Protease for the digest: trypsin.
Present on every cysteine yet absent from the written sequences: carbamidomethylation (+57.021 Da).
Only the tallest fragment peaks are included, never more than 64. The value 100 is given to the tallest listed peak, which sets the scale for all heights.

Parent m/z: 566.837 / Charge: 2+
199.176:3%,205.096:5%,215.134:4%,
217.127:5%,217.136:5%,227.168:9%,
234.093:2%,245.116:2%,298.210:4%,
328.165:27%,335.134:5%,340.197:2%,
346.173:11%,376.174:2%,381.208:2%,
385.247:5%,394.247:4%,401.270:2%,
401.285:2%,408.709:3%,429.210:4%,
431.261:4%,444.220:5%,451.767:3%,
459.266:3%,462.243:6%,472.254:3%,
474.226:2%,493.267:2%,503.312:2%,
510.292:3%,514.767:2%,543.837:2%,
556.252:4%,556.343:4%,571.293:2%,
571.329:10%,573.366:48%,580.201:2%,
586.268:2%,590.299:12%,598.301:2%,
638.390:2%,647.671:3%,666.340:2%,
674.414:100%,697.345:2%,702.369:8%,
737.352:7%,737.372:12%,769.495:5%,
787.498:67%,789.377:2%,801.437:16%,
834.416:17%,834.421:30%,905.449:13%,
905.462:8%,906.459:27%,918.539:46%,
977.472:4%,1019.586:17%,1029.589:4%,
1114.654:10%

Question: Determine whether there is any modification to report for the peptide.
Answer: Nope.

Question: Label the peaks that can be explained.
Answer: y3 401.285, y5 573.366, y6 674.414, y7 787.498, y7++ 394.247, y8 918.539, y9 1019.586, y9++ 510.292, b2 215.134, b3 346.173, b4 459.266, y5-NH3 556.343, y7-H2O 769.495, y7-H2O++ 385.247, b3-H2O 328.165, ALI internal 298.210

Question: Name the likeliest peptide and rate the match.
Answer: ITMLTTALIR [almost certain]

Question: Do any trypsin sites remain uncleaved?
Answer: No, none.

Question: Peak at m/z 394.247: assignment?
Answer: Ion: y7++. m/z: 394.247. Corresponds to the last 7 residues (LTTALIR), charge 2+.

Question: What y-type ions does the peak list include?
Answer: y3, y5, y6, y7, y8 and y9.

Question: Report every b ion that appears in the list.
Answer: b2, b3 and b4.